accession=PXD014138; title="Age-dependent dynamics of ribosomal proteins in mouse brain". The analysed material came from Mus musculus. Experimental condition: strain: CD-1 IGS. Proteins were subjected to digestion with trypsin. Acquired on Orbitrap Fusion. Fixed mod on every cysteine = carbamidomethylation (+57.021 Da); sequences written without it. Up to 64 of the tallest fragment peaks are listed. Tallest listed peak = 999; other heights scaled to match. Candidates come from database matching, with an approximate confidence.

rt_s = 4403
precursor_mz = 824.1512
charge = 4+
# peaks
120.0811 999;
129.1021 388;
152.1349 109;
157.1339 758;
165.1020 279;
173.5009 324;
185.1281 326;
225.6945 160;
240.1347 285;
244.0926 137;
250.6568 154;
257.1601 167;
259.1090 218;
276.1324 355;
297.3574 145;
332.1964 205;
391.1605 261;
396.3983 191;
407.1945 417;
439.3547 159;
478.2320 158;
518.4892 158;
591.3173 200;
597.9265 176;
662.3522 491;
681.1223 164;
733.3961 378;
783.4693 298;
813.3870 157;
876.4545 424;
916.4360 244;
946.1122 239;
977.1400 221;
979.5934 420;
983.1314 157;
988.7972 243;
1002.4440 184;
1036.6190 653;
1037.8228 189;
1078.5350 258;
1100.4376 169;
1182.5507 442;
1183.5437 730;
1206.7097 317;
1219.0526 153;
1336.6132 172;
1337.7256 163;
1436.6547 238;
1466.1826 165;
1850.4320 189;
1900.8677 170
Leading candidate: ALFQDVQKPSQDEWGKTQEAME(me)AALAMEK 40%
Neutral mass: 3292.576 Da
Ions assigned:
m/z 120.0811: imm(F)
m/z 129.1021: y1-H2O
m/z 157.1339: a2
m/z 185.1281: b2
m/z 332.1964: b3
m/z 391.1605: int. FQD
m/z 407.1945: y3
m/z 478.2320: y4
m/z 591.3173: y5
m/z 662.3522: y6
m/z 733.3961: y7
m/z 876.4545: y8
m/z 1078.5350: y10
m/z 1182.5507: y21^2
m/z 1436.6547: y13